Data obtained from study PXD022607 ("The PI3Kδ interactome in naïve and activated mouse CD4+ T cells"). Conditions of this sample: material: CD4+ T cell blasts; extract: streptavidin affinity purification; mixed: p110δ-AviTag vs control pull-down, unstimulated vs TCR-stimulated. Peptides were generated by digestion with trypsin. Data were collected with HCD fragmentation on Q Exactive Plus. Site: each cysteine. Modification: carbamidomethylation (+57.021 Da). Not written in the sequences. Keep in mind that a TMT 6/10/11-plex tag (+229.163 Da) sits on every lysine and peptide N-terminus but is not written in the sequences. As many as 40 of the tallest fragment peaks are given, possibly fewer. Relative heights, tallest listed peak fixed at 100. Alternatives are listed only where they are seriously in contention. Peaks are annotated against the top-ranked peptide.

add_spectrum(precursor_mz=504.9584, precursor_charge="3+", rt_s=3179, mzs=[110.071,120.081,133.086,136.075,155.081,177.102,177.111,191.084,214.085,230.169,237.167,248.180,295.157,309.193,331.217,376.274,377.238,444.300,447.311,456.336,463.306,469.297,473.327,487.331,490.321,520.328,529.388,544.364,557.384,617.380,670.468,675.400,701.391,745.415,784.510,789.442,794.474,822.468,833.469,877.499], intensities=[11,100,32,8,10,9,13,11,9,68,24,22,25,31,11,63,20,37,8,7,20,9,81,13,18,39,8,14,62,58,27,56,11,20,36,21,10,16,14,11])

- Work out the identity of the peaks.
  376.274 y(1)
473.327 y(2)
237.167 y(2)++
544.364 y(3)
377.238 b(1)
490.321 b(2)
675.400 b(4)
822.468 b(5)
794.474 a(5)
120.081 immonium F
230.169 cleaved tag

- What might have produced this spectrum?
  - FLQGFM[Oxidation]APK (99%)

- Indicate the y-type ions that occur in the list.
  y1, y2 and y3.

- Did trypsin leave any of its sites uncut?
  None.

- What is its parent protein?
  Tyrosine-protein kinase BAZ1B (Baz1b, Q9Z277), residues 1108 to 1116.

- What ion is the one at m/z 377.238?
  The peak at m/z 377.238 is b(1): the first residue (F), charge 1+.